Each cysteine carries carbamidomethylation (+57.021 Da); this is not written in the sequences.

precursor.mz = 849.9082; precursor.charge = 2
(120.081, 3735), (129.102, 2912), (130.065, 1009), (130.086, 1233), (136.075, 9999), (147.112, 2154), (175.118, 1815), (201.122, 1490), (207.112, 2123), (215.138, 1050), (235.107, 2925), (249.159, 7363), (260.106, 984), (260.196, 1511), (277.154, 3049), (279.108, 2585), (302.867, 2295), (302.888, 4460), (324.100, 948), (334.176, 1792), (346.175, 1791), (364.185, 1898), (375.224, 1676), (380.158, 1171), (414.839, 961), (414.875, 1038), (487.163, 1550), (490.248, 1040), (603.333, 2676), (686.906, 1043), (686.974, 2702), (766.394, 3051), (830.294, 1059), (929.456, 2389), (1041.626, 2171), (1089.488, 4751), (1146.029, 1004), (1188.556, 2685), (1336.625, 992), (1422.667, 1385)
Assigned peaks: y1 at 147.112, y2 at 260.196, y3 at 375.224, y4 at 490.248, y5 at 603.333, y6 at 766.394, y7 at 929.456, y8 at 1089.488, y9 at 1188.556, y11 at 1422.667, b2 at 277.154, b3 at 364.185, y1-18 at 129.102, y1-17 at 130.086, b3-18 at 346.175, a2 at 249.159, int(SF-28) at 207.112, int(SF) at 235.107, int(VC) at 260.106, int(CY) at 324.100, int(SFV) at 334.176, int(CYY) at 487.163, F immonium at 120.081, Y immonium at 136.075
Putative peptide: LYSFVCYYLDDLK - 0.99
Intensity explained: 71%
Protein match: Myomesin-1 (Myom1, Q62234)
Taxon: Mus musculus

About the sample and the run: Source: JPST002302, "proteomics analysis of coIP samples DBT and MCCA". The sample comes from Mus musculus. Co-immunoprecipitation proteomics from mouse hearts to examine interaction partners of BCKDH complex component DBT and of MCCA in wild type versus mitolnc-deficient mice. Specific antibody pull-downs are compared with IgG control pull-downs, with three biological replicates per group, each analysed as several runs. Sample details: treatment: anti-MCCA antibody pull-down. The protein sample was treated with trypsin for digestion. Acquired on Q Exactive with HCD.